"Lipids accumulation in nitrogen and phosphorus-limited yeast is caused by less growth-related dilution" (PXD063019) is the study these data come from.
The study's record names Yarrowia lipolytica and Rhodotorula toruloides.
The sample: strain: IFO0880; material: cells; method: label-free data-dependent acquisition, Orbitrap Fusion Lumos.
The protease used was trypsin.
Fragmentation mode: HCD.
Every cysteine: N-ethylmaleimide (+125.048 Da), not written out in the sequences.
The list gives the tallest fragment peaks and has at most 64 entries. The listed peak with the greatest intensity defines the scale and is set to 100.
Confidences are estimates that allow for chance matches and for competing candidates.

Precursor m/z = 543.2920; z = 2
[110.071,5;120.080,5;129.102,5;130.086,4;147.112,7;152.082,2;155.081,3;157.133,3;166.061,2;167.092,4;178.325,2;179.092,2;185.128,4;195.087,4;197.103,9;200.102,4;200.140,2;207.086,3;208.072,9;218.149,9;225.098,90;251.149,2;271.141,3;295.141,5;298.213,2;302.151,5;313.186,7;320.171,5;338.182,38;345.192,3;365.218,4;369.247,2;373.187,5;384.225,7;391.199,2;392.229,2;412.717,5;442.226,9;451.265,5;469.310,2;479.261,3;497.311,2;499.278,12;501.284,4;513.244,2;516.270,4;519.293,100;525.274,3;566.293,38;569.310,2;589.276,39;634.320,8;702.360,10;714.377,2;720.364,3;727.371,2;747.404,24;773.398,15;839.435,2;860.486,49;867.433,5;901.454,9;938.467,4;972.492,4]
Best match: SHLLDPGFAK isolated at M+1, 90%
Modified residues: none; Elemental formula: C50H77N13O14; Intensity explained: 73%; Backbone bonds with an ion: 8 of 9; Precursor neutral mass: 1084.569 Da (M+1 peak); Residues whose order the peaks leave open: P6-G7
Peaks accounted for: 110.07 immonium H | 120.08 immonium F | 129.10 y1-H2O | 130.09 y1-NH3 | 147.11 y1 | 155.08 internal PG | 197.10 a2 | 200.14 y2-H2O | 207.09 b2-H2O | 218.15 y2 | 225.10 b2 | 251.15 internal HL | 302.15 internal PGF | 320.17 b3-H2O | 338.18 b3 | 365.22 y3 | 373.19 internal PGFA | 451.27 b4 | 479.26 internal HLLD | 499.28 y9++ | 519.29 y5 | 566.29 b5 | 634.32 y6 | 702.36 b7-H2O | 720.36 b7 | 747.40 y7 | 839.44 a8 | 860.49 y8 | 867.43 b8 | 938.47 b9
Likely also present: IAQALPGMER (2+, m/z 543.29): 185.13 b2 | 313.19 b3 | 384.23 b4 | 497.31 b5 | 589.28 y5 | 773.40 y7 | 901.45 y8 | 972.49 y9